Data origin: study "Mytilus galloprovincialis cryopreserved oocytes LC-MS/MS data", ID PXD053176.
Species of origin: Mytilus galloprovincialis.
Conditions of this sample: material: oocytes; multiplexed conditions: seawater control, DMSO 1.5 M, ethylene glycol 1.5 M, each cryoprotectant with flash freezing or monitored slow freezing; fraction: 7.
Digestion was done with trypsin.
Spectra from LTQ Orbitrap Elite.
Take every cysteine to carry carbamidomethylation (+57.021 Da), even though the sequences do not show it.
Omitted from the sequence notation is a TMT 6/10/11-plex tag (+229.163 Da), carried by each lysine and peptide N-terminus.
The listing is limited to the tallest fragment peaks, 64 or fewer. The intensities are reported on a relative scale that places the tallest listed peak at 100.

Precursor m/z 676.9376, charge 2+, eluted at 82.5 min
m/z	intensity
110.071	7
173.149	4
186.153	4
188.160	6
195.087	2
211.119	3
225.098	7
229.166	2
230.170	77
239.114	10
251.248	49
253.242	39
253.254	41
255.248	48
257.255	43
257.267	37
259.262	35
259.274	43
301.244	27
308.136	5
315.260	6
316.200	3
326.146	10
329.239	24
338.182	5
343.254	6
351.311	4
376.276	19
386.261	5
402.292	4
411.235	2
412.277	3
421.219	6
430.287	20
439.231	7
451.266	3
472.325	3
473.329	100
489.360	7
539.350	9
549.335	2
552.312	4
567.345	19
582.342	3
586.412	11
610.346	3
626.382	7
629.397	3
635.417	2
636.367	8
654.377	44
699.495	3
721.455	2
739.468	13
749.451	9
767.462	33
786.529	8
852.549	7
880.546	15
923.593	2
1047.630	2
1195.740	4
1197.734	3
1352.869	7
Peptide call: VTHSLIPK (confident, 99%)
Chemical formula: C57[13C]8H111N13[15N]2O15 | Precursor error: +1.0 ppm | Cleavages seen: 7 of 7 | Neutral mass: 1351.861 Da | Termini: one end was not made by the enzyme | Residues the ladder does not order: none
Peaks accounted for: 110.071 -> H immonium | 230.170 -> cleaved tag | 301.244 -> a1 | 308.136 -> internal THS-H2O | 326.146 -> internal THS | 329.239 -> b1 | 338.182 -> internal HSL | 376.276 -> y1 | 402.292 -> a2 | 412.277 -> b2-H2O | 430.287 -> b2 | 439.231 -> internal THSL | 451.266 -> internal HSLI | 473.329 -> y2 | 539.350 -> a3 | 549.335 -> b3-H2O | 567.345 -> b3 | 586.412 -> y3 | 626.382 -> a4 | 636.367 -> b4-H2O | 654.377 -> b4 | 699.495 -> y4 | 739.468 -> a5 | 749.451 -> b5-H2O | 767.462 -> b5 | 786.529 -> y5 | 852.549 -> a6 | 880.546 -> b6 | 923.593 -> y6 | 1352.869 -> parent